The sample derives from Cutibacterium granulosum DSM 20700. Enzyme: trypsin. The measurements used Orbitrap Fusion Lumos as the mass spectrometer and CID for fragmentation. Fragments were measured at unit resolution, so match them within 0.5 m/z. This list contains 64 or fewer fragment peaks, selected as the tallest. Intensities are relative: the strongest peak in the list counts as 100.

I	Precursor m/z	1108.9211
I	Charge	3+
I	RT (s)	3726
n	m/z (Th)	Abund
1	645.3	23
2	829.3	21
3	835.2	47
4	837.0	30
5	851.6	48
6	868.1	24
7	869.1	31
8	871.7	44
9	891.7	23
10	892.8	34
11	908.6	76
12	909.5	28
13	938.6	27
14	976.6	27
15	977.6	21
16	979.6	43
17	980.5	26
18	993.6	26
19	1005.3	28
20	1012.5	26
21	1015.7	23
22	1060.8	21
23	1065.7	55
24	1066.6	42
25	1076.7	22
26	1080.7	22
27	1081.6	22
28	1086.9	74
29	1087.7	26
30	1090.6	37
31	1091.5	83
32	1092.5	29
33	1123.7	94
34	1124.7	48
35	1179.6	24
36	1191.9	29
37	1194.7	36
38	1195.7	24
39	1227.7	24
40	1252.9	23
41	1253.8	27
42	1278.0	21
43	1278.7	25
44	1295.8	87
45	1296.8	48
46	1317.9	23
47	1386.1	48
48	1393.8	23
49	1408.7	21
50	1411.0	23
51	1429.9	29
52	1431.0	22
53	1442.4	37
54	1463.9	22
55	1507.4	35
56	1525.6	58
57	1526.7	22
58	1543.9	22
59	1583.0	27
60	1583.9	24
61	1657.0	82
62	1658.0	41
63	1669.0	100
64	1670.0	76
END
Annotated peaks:
829.3 → b15++
835.2 → y16++
851.6 → y7
871.7 → b8
891.7 → y17++
908.6 → y8
909.5 → y8 M+1
979.6 → y9
980.5 → y9 M+1
1005.3 → y19++
1015.7 → b18++
1123.7 → y11
1124.7 → y11 M+1
1194.7 → y12
1195.7 → y12 M+1
1227.7 → y23++
1295.8 → y13
1296.8 → y13 M+1
1386.1 → y26++
1429.9 → b13
1431.0 → b13 M+1
1442.4 → y27++
1525.6 → b29++
1543.9 → b14
1657.0 → b15
1658.0 → b15 M+1
1669.0 → y16
1670.0 → y16 M+1
Interpretation: AKIELSQTSETQINLPYITAGSAGPLHLDEK
How sure: very strong
Alternative assignments: none found
Calculated monoisotopic mass: 3323.7249 Da; Precursor error: +5.0 ppm; Explained intensity: 55%; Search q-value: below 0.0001; Protein: Chaperone protein DnaK (dnaK, U1FCX6); Protein positions: 241-271; Taxon: Cutibacterium granulosum